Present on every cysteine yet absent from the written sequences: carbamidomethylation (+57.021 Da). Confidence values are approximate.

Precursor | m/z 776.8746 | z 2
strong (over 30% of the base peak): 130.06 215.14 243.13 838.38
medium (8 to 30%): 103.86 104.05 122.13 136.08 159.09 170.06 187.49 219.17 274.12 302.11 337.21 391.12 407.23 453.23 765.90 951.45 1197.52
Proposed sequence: ELLDMLDLTCAMK
ID confidence: 90%
Not ruled out: none in contention
Modifications: only the fixed ones; Molecular formula: C65H113N15O22S3; Calculated monoisotopic mass: 1551.7347 Da; Precursor error: -0.0 ppm; Intensity explained: 54%; Cleavages seen: 4 of 12; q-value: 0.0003; Protein: Bromodomain-containing protein 1 (BRD1, O95696); Organism: Homo sapiens; Observed mass: 1551.735 Da; Residues whose order the peaks leave open: E1-L2, D4-M5, D7-K13
Assignments:
| m/z | ion |
|---|---|
| 104.05 | imm(M) |
| 215.14 | a2 |
| 243.13 | b2 |
| 453.23 | b4-18 |
| 838.38 | y7 |
| 951.45 | y8 |
| 1197.52 | y10 |

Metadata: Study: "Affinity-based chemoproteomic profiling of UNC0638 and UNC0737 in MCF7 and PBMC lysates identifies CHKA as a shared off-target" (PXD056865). This one is from Homo sapiens. Sample details: strain: peripheral blood mononuclear cells; material: whole cell lysate; extract: affinity pull-down on immobilised UNC0965 (biotinylated UNC0638). Proteins were cut into peptides with trypsin. Source instrument: Q Exactive. Where isotope peaks gave a fragment's charge, it was converted to its singly charged m/z.